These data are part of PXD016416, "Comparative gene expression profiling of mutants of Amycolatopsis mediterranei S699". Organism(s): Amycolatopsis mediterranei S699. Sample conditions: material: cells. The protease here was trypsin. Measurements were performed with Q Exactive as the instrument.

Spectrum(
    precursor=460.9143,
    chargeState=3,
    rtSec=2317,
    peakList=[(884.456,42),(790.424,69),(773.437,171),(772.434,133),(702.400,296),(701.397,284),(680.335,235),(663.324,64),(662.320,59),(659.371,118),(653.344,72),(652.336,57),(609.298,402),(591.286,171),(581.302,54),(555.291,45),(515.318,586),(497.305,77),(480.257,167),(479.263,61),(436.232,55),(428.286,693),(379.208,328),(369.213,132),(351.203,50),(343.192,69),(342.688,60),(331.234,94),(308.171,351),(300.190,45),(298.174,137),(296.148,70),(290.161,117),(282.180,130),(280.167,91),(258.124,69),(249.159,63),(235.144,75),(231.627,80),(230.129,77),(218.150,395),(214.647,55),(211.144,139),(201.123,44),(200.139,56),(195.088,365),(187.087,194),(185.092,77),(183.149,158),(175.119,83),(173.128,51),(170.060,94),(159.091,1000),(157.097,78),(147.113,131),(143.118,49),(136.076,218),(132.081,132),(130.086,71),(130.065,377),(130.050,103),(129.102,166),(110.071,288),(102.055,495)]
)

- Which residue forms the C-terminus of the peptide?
  Residue: lysine (K).

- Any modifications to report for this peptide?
  The answer is no.

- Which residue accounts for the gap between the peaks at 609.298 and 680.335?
  Observed difference: 71.037. Matching residue: alanine (A). Residue mass: 71.037.

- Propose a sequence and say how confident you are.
  HGIATEAWSPLAK, 99%

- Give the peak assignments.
  102.055: immonium E
110.071: immonium H
129.102: y1-18
130.086: y1-17
147.113: y1
157.097: internal-SP-28
159.091: immonium W
183.149: internal-PL-28
185.092: internal-SP
195.088: b2
200.139: y2-18
201.123: y2-17
211.144: internal-PL
214.647: y4^2
218.150: y2
230.129: internal-AW-28
231.627: b5-18^2
249.159: y5-18^2
258.124: internal-AW
280.167: internal-SPL-18
282.180: internal-PLA
290.161: b3-18
296.148: b6-18^2
298.174: internal-SPL
308.171: b3
331.234: y3
342.688: y6-17^2
351.203: y6^2
369.213: internal-SPLA
379.208: b4
428.286: y4
480.257: b5
497.305: y5-18
515.318: y5
581.302: a6
591.286: b6-18
609.298: b6
652.336: a7
662.320: b7-18
680.335: b7
701.397: y6
772.434: y7
884.456: y8-17